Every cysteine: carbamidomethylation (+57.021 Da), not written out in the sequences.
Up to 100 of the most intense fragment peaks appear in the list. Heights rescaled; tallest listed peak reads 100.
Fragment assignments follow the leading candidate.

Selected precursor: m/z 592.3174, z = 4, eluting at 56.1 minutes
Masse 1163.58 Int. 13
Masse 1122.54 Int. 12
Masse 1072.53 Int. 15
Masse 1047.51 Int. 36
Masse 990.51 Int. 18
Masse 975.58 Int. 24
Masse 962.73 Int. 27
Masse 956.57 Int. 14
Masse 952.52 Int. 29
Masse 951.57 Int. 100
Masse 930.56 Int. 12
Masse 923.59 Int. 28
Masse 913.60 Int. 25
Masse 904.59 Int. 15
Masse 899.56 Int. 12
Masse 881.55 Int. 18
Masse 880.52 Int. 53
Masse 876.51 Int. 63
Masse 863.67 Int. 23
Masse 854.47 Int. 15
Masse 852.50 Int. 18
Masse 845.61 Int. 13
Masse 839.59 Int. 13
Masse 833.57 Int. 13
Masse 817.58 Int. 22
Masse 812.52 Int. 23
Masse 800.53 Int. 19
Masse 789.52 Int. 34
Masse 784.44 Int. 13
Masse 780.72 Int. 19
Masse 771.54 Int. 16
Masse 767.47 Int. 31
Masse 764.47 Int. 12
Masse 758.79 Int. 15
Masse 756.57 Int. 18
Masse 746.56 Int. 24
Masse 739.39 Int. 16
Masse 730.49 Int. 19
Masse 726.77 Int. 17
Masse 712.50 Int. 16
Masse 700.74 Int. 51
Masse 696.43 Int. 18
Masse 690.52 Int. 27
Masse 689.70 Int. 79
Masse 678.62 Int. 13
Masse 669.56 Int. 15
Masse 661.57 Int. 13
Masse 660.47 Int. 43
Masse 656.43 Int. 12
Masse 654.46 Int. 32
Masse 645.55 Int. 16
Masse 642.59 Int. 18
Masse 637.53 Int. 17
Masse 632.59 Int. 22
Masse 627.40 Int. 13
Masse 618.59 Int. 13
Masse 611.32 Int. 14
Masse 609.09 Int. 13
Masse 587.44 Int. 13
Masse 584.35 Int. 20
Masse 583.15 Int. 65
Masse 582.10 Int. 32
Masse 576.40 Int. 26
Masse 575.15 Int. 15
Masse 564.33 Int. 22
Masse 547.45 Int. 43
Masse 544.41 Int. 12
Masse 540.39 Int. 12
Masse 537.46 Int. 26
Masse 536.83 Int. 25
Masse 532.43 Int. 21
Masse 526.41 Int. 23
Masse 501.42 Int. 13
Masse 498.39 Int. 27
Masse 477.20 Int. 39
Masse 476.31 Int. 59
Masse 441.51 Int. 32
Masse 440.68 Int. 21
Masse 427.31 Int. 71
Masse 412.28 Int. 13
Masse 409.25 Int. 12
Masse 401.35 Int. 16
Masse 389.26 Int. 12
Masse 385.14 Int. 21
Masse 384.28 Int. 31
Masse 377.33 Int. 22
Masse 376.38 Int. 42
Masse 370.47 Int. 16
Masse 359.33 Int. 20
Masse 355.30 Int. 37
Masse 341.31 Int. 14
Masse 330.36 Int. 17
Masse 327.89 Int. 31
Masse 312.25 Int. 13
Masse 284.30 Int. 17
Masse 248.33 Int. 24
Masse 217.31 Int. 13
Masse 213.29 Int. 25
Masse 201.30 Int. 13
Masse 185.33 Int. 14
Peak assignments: 248.33: y2, 476.31: y4, 547.45: y5, 660.47: y6, 789.52: y7, 876.51: y8, 800.53: y15 2+, 389.26: b3, 526.41: b4, 654.46: b5, 327.89: b5 2+, 767.47: b6, 384.28: b6 2+, 880.52: b7, 951.57: b8, 1163.58: b10, 689.70: b12 2+, 771.54: y7-H2O, 923.59: a8, 661.57: y6 13C, 881.55: b7 13C, 952.52: b8 13C
Sequences that fit:
* MRTHQLLAPDVDISELAVETK	0.99
Modifications: none
Elemental formula: C102H172N28O34S
Calculated monoisotopic mass: 2365.2311 Da
Intensity explained: 33%
Backbone bonds with an ion: 14 of 20
Protein match: Vesicle-fusing ATPase (NSF, A0A6J0U1B5)
Residues: 414-434
Taxon: Pogona vitticeps
Observed mass: 2365.240 Da
Stretches of unproven order: M1-T3, P9-D10, V11-D12, V18-E19, T20-K21

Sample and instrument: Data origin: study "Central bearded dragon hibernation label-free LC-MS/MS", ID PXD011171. The sample derives from Pogona vitticeps. Tissue homogenized in RIPA buffer with protease inhibitors, trypsin digestion, nanoLC C18 60 min gradient, Orbitrap Fusion Lumos positive DDA, HCD with ion-trap MS2, label-free quantification, Mascot search. Digestion protease: trypsin. The instrument in this experiment was Orbitrap Fusion Lumos. Low-resolution MS/MS; allow 0.5 m/z on fragment masses.